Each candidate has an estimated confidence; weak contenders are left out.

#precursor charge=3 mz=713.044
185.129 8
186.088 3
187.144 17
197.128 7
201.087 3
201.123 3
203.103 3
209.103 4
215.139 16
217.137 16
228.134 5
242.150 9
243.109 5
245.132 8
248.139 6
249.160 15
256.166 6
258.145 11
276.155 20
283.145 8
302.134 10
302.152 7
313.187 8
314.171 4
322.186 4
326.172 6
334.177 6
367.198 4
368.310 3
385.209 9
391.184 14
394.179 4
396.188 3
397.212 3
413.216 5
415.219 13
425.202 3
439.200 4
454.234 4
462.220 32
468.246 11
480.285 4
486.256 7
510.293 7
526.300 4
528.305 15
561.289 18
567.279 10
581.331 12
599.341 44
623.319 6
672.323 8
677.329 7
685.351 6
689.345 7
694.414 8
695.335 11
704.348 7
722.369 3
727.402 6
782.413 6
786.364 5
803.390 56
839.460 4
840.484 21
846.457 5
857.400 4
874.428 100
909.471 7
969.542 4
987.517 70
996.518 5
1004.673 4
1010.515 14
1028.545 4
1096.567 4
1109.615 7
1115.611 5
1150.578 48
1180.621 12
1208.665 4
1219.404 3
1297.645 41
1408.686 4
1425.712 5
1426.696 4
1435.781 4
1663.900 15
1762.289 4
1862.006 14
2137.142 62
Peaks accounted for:
m/z 185.13: int(AL)
m/z 186.09: int(AN)
m/z 187.14: a2
m/z 197.13: b2-H2O
m/z 201.09: int(EA)
m/z 215.14: b2
m/z 228.13: int(QV)
m/z 242.15: int(IQ)
m/z 243.11: int(NQ)
m/z 256.17: int(ALA)
m/z 258.15: y2-H2O
m/z 276.16: y2
m/z 302.13: int(TEA)
m/z 313.19: int(AIQ)
m/z 314.17: int(EAL)
m/z 326.17: b3-H2O
m/z 385.21: int(EALA)
m/z 391.18: y3
m/z 397.21: b4-H2O
m/z 413.22: int(ANQV)
m/z 415.22: b4
m/z 439.20: int(QFY)
m/z 462.22: y4
m/z 510.29: b5-H2O
m/z 528.31: b5
m/z 561.29: y5
m/z 567.28: y10-NH3++
m/z 581.33: b6-H2O
m/z 599.34: b6
m/z 672.32: y6-NH3
m/z 689.35: y6
m/z 694.41: b7-H2O
m/z 704.35: y12-H2O++
m/z 786.36: y7-NH3
m/z 803.39: y7
m/z 840.48: b8
m/z 857.40: y8-NH3
m/z 874.43: y8
m/z 969.54: b9-H2O
m/z 987.52: y9
m/z 1150.58: y10
m/z 1297.65: y11
m/z 1408.69: y12-NH3
m/z 1425.71: y12
Likeliest peptide: LTEALAIQFYLANQVADEK
Confidence: 0.99
Other candidates: -
Calculated monoisotopic mass: 2136.1103 Da
Explained intensity: 67%
Bond coverage: 15 of 18
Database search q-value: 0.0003
Protein match: Elongation factor 1-gamma 2 (TEF4, P36008)
Position in protein: 59-77
Precursor neutral mass: 2136.110 Da
Order not shown by the fragments: L1-T2, E3-A4, E18-K19

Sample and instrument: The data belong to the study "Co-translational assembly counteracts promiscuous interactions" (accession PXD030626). Derived from Saccharomyces cerevisiae. Enzyme: trypsin. Data acquired on Orbitrap Fusion Lumos. Processing: isotope clusters collapsed and converted to charge 1; other peaks left as measured.